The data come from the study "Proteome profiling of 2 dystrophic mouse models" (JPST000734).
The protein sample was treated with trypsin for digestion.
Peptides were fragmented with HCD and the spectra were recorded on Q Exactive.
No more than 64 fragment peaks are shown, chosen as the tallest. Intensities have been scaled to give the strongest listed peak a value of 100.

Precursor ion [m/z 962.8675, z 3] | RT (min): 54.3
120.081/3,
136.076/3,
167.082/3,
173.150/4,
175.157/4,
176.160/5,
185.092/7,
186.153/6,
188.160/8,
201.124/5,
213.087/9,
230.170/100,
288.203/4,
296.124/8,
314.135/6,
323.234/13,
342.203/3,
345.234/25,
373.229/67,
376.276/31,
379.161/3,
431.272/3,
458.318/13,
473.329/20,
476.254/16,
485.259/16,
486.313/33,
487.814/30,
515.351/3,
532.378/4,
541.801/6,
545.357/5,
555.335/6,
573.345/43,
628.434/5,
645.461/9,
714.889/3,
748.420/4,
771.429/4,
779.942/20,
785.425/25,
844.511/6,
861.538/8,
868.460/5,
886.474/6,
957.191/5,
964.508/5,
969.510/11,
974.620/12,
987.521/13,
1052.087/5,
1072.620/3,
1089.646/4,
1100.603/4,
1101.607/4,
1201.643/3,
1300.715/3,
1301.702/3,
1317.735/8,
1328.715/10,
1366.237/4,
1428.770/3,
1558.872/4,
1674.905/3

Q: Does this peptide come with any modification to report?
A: Yes, report a TMT 6/10/11-plex tag on the N-terminus, methylation on E1 and a TMT 6/10/11-plex tag on K21.

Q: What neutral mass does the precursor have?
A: It comes to 2885.581 Da, via (m/z − 1.00728) × 3.

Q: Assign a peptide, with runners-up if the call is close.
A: [TMT6plex]-E[Methyl]ISPDTTLLDLQNNDISELRK[TMT6plex]
Certainty: 90%

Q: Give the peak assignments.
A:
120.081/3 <?>,
136.076/3 <?>,
167.082/3 <internal SP-H2O>,
173.150/4 <?>,
175.157/4 <?>,
176.160/5 <?>,
185.092/7 <internal SP>,
186.153/6 <?>,
188.160/8 <?>,
201.124/5 <internal IS>,
213.087/9 <internal PD>,
230.170/100 <intact tag>,
288.203/4 <?>,
296.124/8 <internal PDT-H2O>,
314.135/6 <internal PDT>,
323.234/13 <y3++>,
342.203/3 <internal LLD>,
345.234/25 <a1>,
373.229/67 <b1>,
376.276/31 <y1>,
379.161/3 <?>,
431.272/3 <y5++>,
458.318/13 <a2>,
473.329/20 <?>,
476.254/16 <?>,
485.259/16 <?>,
486.313/33 <b2>,
487.814/30 <y6++>,
515.351/3 <y2-NH3>,
532.378/4 <y2>,
541.801/6 <?>,
545.357/5 <?>,
555.335/6 <b3-H2O>,
573.345/43 <b3>,
628.434/5 <y3-NH3>,
645.461/9 <y3>,
714.889/3 <y10-NH3++>,
748.420/4 <?>,
771.429/4 <y11-NH3++>,
779.942/20 <y11++>,
785.425/25 <b5>,
844.511/6 <y5-NH3>,
861.538/8 <y5>,
868.460/5 <b6-H2O>,
886.474/6 <b6>,
957.191/5 <precursor-NH3+++>,
964.508/5 <?>,
969.510/11 <b7-H2O>,
974.620/12 <y6>,
987.521/13 <b7>,
1052.087/5 <?>,
1072.620/3 <y7-NH3>,
1089.646/4 <y7>,
1100.603/4 <b8>,
1101.607/4 <b8 iso1>,
1201.643/3 <?>,
1300.715/3 <y9-NH3>,
1301.702/3 <?>,
1317.735/8 <y9>,
1328.715/10 <b10>,
1366.237/4 <?>,
1428.770/3 <y10-NH3>,
1558.872/4 <y11>,
1674.905/3 <?>

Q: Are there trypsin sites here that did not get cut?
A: 1, C-terminal to R20.

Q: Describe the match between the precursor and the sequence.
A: +1.9 ppm, based on a calculated m/z of 962.8657.

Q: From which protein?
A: Biglycan (Bgn, P28653), residues 88 to 108.

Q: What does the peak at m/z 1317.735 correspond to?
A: m/z 1317.735 is y9: the last 9 residues (NNDISELRK), charge 1+.